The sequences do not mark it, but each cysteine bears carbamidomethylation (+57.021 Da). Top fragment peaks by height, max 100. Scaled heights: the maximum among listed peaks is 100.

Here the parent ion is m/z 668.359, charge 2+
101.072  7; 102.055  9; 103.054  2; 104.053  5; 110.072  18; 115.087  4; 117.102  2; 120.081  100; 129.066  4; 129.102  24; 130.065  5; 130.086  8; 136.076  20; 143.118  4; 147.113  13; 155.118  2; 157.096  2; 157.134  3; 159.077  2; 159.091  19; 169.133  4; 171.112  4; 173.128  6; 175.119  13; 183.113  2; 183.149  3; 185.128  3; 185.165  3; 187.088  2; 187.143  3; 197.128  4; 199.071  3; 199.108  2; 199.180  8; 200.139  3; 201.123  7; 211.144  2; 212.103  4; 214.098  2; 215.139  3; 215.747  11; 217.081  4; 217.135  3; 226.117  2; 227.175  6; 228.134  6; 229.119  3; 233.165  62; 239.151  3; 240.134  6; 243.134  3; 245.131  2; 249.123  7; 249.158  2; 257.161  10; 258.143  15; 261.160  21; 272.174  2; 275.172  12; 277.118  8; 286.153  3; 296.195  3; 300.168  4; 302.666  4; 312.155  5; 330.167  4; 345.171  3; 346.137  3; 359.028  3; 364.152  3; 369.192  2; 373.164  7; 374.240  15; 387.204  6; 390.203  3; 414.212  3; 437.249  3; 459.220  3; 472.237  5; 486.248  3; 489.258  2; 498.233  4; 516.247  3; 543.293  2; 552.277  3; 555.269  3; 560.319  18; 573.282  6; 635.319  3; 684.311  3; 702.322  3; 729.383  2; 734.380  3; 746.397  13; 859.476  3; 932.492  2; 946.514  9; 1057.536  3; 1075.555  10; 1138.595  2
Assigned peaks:
m/z 147.113: y1
m/z 275.172: y2
m/z 374.240: y3
m/z 560.319: y4
m/z 746.397: y5
m/z 859.476: y6
m/z 946.514: y7
m/z 1075.555: y8
m/z 261.160: b2
m/z 390.203: b3
m/z 129.102: y1-H2O
m/z 130.086: y1-NH3
m/z 257.161: y2-H2O
m/z 258.143: y2-NH3
m/z 543.293: y4-NH3
m/z 459.220: b4-H2O
m/z 233.165: a2
m/z 173.128: int. SL-CO
m/z 183.113: int. SL-H2O
m/z 199.071: int. ES-H2O
m/z 200.139: int. VQ-CO
m/z 201.123: int. SL
m/z 217.081: int. ES
m/z 228.134: int. VQ
m/z 249.123: int. FE-CO
m/z 272.174: int. LW-CO
m/z 277.118: int. FE
m/z 286.153: int. WV
m/z 300.168: int. LW
m/z 312.155: int. ESL-H2O
m/z 330.167: int. ESL
m/z 345.171: int. WW-CO
m/z 346.137: int. FES-H2O
m/z 364.152: int. FES
m/z 369.192: int. SLW-H2O
m/z 373.164: int. WW
m/z 387.204: int. SLW
m/z 414.212: int. WVQ
m/z 472.237: int. WWV
m/z 486.248: int. LWW
m/z 516.247: int. ESLW
m/z 573.282: int. SLWW
m/z 101.072: immonium Q
m/z 102.055: immonium E
m/z 120.081: immonium F
m/z 159.091: immonium W
Call: LFESLWWVQK, probability 99%
Formula: C67H94N14O15
Share of listed intensity explained: 69%
Bonds covered: 8 of 9
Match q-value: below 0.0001
Taxon: Echinococcus multilocularis
Observed mass: 1334.703 Da
Order not shown by the fragments: L1-F2

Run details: Species of origin: Echinococcus multilocularis. Experimental condition: material: metacestode vesicle tissue; method: nanoLC C18, Q Exactive, data-dependent label-free. Protease used: trypsin. Precursors were fragmented using HCD.